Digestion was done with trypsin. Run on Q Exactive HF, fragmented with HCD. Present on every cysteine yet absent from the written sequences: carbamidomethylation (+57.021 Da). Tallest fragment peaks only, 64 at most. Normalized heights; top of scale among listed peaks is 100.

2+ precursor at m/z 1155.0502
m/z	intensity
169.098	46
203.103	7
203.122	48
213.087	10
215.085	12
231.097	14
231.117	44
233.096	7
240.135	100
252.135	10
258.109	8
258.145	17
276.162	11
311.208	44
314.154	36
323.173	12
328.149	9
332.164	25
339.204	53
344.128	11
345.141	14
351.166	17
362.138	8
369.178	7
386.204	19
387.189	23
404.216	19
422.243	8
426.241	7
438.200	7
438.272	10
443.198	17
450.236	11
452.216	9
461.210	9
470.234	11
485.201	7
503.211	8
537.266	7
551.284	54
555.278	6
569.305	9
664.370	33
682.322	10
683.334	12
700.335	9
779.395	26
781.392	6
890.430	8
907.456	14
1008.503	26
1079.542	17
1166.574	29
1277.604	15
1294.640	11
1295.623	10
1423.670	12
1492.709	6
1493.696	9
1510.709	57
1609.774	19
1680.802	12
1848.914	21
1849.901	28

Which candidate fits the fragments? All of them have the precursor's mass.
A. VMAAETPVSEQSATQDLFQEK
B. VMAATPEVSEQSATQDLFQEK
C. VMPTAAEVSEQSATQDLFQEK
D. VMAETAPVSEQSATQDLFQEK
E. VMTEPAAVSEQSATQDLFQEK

It is E, VMTEPAAVSEQSATQDLFQEK. The b and y ions that match come to 14 for A, 14 for B, 14 for C, 14 for D and 18 for E.

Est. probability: 99%
Identified fragments: 240.14 int PAA; 1510.71 y13; 551.28 y4; 339.20 int PAAV; 203.12 a2; 169.10 int PA; 231.12 b2; 314.15 b3-18; 664.37 y5; 1166.57 y10; 779.40 y6; 1008.50 y8; 332.16 b3; 387.19 y3-17; 1848.91 y17; 386.20 y3-18; 404.22 y3; 1609.77 y14; 258.15 y2-18; 1079.54 y9; 443.20 b4-18; 1277.60 y11-17; 231.10 int TE; 907.46 y7; 345.14 int SEQ; 1680.80 y15; 1423.67 y12; 215.09 int MT-18; 1294.64 y11; 344.13 int MTE-18; 213.09 int TE-18; 682.32 b7-18; 700.34 b7; 1493.70 y13-17; 461.21 b4; 328.15 int TEP; 258.11 int EQ; 362.14 int MTE; 890.43 y7-17; 369.18 int EPAA; 203.10 int TE-28; 233.10 int MT; 781.39 b8-18; 1492.71 y13-18; 555.28 int PAAVSE